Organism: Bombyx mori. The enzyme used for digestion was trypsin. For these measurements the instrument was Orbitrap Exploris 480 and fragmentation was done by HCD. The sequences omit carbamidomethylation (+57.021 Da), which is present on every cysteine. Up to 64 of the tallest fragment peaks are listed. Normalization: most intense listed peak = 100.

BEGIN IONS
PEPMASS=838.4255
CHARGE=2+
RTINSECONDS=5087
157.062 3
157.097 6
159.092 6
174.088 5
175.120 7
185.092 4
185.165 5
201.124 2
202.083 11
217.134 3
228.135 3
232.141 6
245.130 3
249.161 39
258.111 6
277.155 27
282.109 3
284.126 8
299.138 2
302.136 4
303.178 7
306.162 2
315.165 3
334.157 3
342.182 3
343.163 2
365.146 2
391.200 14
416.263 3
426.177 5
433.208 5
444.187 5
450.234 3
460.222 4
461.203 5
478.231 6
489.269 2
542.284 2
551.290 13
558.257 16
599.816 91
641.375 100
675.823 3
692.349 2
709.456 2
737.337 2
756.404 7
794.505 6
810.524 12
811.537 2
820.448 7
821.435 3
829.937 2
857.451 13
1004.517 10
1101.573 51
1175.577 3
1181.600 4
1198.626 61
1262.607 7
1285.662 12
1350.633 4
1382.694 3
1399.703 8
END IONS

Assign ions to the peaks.
175.120 → y1
232.141 → y2
303.178 → y3
416.263 → y4
641.375 → y6
756.404 → y7
857.451 → y8
1004.517 → y9
1101.573 → y10
551.290 → y10++
1198.626 → y11
599.816 → y11++
1285.662 → y12
1399.703 → y13
277.155 → b2
391.200 → b3
478.231 → b4
542.284 → y10-H2O++
1181.600 → y11-NH3
460.222 → b4-H2O
461.203 → b4-NH3
558.257 → b5-NH3
249.161 → a2
450.234 → a4
157.097 → internal SP-CO
174.088 → internal NS-CO
185.092 → internal SP
202.083 → internal NS
217.134 → internal PF-CO
228.135 → internal LN
245.130 → internal PF
299.138 → internal NSP
315.165 → internal LNS
342.182 → internal PPF

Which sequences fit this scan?
YLNSPPFTDPQLAGR, 99%

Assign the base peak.
The ion y6 accounts for m/z 641.375: the last 6 residues (PQLAGR), charge 1+.

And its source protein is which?
Putative cuticle protein (BmorCPR148, C0H6Z0), residues 37 to 51.